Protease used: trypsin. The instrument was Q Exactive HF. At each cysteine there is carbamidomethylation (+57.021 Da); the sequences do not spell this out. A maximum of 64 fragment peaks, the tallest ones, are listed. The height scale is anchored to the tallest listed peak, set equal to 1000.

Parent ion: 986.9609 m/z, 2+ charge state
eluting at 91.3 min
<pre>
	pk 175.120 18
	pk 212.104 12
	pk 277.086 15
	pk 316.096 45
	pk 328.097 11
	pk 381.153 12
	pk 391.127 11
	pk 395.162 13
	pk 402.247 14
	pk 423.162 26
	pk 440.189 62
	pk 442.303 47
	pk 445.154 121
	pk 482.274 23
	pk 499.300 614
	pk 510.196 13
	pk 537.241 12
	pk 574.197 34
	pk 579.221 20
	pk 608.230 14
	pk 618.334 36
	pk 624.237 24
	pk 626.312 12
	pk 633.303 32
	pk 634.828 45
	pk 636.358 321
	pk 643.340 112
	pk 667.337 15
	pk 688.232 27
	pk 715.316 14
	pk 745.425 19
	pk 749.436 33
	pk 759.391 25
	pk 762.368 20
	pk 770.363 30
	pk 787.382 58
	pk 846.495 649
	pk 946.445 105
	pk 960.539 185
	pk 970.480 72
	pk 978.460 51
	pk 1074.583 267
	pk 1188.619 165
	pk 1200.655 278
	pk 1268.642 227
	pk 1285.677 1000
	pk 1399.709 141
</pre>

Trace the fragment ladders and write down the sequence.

The uncharged mass of the precursor at m/z 986.9609 (2+) is 1971.907 Da.

y ions: C-terminus first, starting mass water plus a proton (19.018):
y1 175.120: +156.102 = R
y3 402.247: +227.127 = tentatively A + R, or L/I + N, or Q + V, order unknown
y4 499.300: +97.053 = P
y5 636.358: +137.058 = H
y6 749.436: +113.078 = L/I
y7 846.495: +97.059 = P
y8 960.539: +114.044 = N
y9 1074.583: +114.044 = N
y10 1188.619: +114.036 = N
y11 1285.677: +97.058 = P
y12 1399.709: +114.032 = N
Remainder from the last y ion to MH+: 573.21 = an unresolved gap

b ladder (N-terminus first), start = proton (1.007):
b? 445.154: +444.147 = an unresolved gap
b? 574.197: +129.043 = E

Combined: [444.147]ENPNNNPLHP[227.127]R. These steps give only the mass of each gap. Mass does not tell L from I, so L stands for either.

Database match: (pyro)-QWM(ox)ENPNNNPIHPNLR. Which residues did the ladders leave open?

The gap of 444.147 is (pyro)-QWM(ox), calculated 444.147.
The gap of 227.127 is NL, calculated 227.127.
Total: 1971.901 Da calculated, 1971.907 Da from the precursor.

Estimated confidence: 99%
Marked peaks:
| m/z | ion |
|---|---|
| 175.12 | y1 |
| 212.10 | internal NP |
| 277.09 | internal M(ox)E |
| 381.15 | b3-CH4SO |
| 391.13 | internal M(ox)EN |
| 402.25 | y3 |
| 440.19 | internal NPNN |
| 445.15 | b3 |
| 482.27 | y4-NH3 |
| 499.30 | y4 |
| 510.20 | b4-CH4SO |
| 537.24 | internal PNNNP |
| 574.20 | b4 |
| 624.24 | b5-CH4SO |
| 634.83 | y11-NH3(2+) |
| 636.36 | y5 |
| 643.34 | y11(2+) |
| 749.44 | y6 |
| 846.50 | y7 |
| 960.54 | y8 |
| 1074.58 | y9 |
| 1188.62 | y10 |
| 1268.64 | y11-NH3 |
| 1285.68 | y11 |
| 1399.71 | y12 |